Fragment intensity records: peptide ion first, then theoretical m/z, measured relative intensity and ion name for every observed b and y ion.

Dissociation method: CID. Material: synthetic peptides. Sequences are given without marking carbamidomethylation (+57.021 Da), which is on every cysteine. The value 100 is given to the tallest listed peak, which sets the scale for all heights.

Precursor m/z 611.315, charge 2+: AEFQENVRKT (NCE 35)
201.0870 : 5 <b2>
248.1605 : 3 <y2>
348.1554 : 4 <b3>
373.7114 : 28 <y6++>
404.2616 : 14 <y3>
437.7407 : 5 <y7++>
476.2140 : 3 <b4>
487.7382 : 3 <b8++>
503.3300 : 13 <y4>
511.2749 : 100 <y8++>
551.7856 : 79 <b9++>
575.7962 : 10 <y9++>
617.3729 : 12 <y5>
719.2995 : 1 <b6>
746.4155 : 26 <y6>
818.3679 : 6 <b7>
874.4741 : 13 <y7>
974.4690 : 13 <b8>
1021.5425 : 7 <y8>
1102.5640 : 3 <b9>

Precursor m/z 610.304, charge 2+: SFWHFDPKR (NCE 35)
175.1190 : 3 <y1>
235.1077 : 2 <b2>
258.1505 : 3 <y4++>
279.6266 : 2 <b4++>
303.2139 : 1 <y2>
353.1608 : 4 <b5++>
400.2667 : 100 <y3>
421.1870 : 4 <b3>
459.2007 : 3 <b7++>
493.2538 : 38 <y7++>
515.2936 : 15 <y4>
523.2482 : 4 <b8++>
558.2460 : 14 <b4>
566.7880 : 9 <y8++>
662.3621 : 31 <y5>
705.3143 : 10 <b5>
799.4210 : 23 <y6>
820.3413 : 74 <b6>
985.5002 : 4 <y7>
1045.4890 : 9 <b8>

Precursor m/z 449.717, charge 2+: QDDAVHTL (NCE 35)
132.1019 : 2 <y1>
233.1496 : 13 <y2>
244.0928 : 6 <b2>
328.1741 : 8 <y6++>
359.1198 : 2 <b3>
370.2085 : 100 <y3>
384.1696 : 31 <b7++>
430.1569 : 4 <b4>
469.2769 : 60 <y4>
529.2253 : 4 <b5>
540.3140 : 21 <y5>
655.3409 : 19 <y6>
666.2842 : 6 <b6>
767.3318 : 4 <b7>
770.3679 : 4 <y7>

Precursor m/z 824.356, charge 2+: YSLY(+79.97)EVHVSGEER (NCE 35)
251.1026 : 2 <b2>
304.1616 : 24 <y2>
338.6667 : 2 <y6++>
364.1867 : 2 <b3>
407.1961 : 4 <y7++>
433.2041 : 12 <y3>
456.7303 : 5 <y8++>
486.6968 : 14 <b7++>
490.2256 : 17 <y4>
536.2310 : 4 <b8++>
577.2576 : 88 <y5>
579.7470 : 8 <b9++>
607.2164 : 16 <b4>
608.2578 : 6 <b10++>
642.7665 : 25 <y10++>
672.7791 : 5 <b11++>
676.3260 : 59 <y6>
699.3085 : 56 <y11++>
736.2590 : 21 <b5>
737.3003 : 8 <b12++>
742.8245 : 24 <y12++>
813.3849 : 100 <y7>
835.3274 : 7 <b6>
912.4534 : 42 <y8>
972.3863 : 40 <b7>
1041.4960 : 24 <y9>
1071.4547 : 63 <b8>
1158.4867 : 12 <b9>
1215.5082 : 23 <b10>
1284.5256 : 20 <y10>
1344.5508 : 16 <b11>
1473.5934 : 14 <b12>

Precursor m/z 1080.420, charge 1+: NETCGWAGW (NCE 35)
262.1186 : 19 <y2>
333.1557 : 4 <y3>
345.1405 : 19 <b3>
505.1711 : 9 <b4>
519.2350 : 7 <y4>
562.1926 : 4 <b5>
576.2565 : 10 <y5>
736.2872 : 16 <y6>
748.2719 : 28 <b6>
819.3090 : 100 <b7>
837.3348 : 18 <y7>
966.3774 : 2 <y8>

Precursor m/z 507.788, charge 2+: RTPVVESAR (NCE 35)
175.1190 : 36 <y1>
246.1561 : 4 <y2>
258.1561 : 11 <b2>
277.1765 : 1 <b5++>
333.1881 : 100 <y3>
341.6978 : 3 <b6++>
379.2138 : 13 <y7++>
385.2138 : 7 <b7++>
420.7323 : 7 <b8++>
429.7376 : 8 <y8++>
454.2773 : 22 <b4>
462.2307 : 11 <y4>
553.3456 : 29 <b5>
561.2991 : 16 <y5>
660.3675 : 7 <y6>
682.3882 : 93 <b6>
757.4203 : 91 <y7>
769.4203 : 22 <b7>
840.4574 : 49 <b8>
858.4680 : 67 <y8>

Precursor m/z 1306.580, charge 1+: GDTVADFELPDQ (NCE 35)
472.2402 : 6 <y4>
559.2358 : 2 <b6>
601.2828 : 1 <y5>
706.3043 : 4 <b7>
748.3512 : 4 <y6>
835.3469 : 14 <b8>
863.3781 : 2 <y7>
934.4153 : 2 <y8>
948.4309 : 100 <b9>
1033.4836 : 1 <y9>
1045.4836 : 1 <b10>
1160.5106 : 25 <b11>

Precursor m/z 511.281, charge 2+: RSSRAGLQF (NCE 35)
166.0863 : 15 <y1>
244.1404 : 15 <b2>
279.6590 : 8 <b5++>
294.1448 : 8 <y2>
308.1697 : 8 <b6++>
364.7117 : 27 <b7++>
428.7410 : 100 <b8++>
487.2736 : 12 <b4>
615.3322 : 8 <b6>
691.3886 : 4 <y6>
728.4162 : 4 <b7>
778.4206 : 27 <y7>
865.4526 : 8 <y8>

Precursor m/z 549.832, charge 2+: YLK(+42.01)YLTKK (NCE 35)
275.2078 : 3 <y2>
277.1547 : 14 <b2>
305.6654 : 2 <b4++>
376.2554 : 13 <y3>
411.7578 : 31 <y6++>
447.2602 : 44 <b3>
468.2999 : 21 <y7++>
476.7787 : 2 <b7++>
489.3395 : 11 <y4>
610.3235 : 8 <b4>
652.4028 : 55 <y5>
723.4076 : 10 <b5>
822.5084 : 100 <y6>
824.4553 : 8 <b6>
935.5924 : 6 <y7>
952.5502 : 6 <b7>

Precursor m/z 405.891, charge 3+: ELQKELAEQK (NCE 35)
147.1128 : 2 <y1>
238.1292 : 14 <y4++>
275.1714 : 4 <y2>
294.6712 : 6 <y5++>
371.1925 : 3 <b3>
423.2400 : 26 <y7++>
475.2511 : 100 <y4>
487.2693 : 9 <y8++>
535.2798 : 1 <b9++>
588.3351 : 6 <y5>

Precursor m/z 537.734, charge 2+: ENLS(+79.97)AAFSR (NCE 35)
175.1190 : 3 <y1>
244.0928 : 4 <b2>
262.1510 : 28 <y2>
357.1768 : 2 <b3>
409.2194 : 44 <y3>
416.1917 : 11 <y7++>
473.2131 : 1 <y8++>
480.2565 : 100 <y4>
551.2936 : 11 <y5>
595.2123 : 1 <b5>
666.2495 : 2 <b6>
718.2920 : 20 <y6>
831.3760 : 6 <y7>